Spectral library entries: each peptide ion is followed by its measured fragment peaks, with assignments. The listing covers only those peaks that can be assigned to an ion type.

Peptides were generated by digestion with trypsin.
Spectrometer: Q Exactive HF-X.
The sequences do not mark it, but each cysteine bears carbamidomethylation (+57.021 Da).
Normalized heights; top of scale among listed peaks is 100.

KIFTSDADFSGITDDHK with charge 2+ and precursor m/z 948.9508
```
101.108 9 a1;
110.071 27 immonium H;
120.081 9 immonium F;
129.102 100 y1-H2O;
242.186 12 b2;
266.161 22 y2-H2O;
284.171 57 y2;
361.259 10 a3;
371.243 11 b3-H2O;
389.254 14 b3;
399.197 16 y3;
514.224 9 y4;
615.272 28 y5;
692.360 16 b6;
785.378 17 y7;
828.362 16 y15²⁺;
872.409 24 y8;
875.898 10 b16²⁺;
878.424 16 b8;
884.902 15 y16²⁺;
939.946 30 precursor-H2O²⁺;
1001.469 9 y9-H2O;
1019.477 35 y9;
1134.504 22 y10;
1205.541 27 y11;
1320.567 18 y12;
1407.600 32 y13;
1508.647 30 y14;
1613.729 19 b15;
1637.705 9 y15-H2O;
1655.716 34 y15
```
Confidence: confident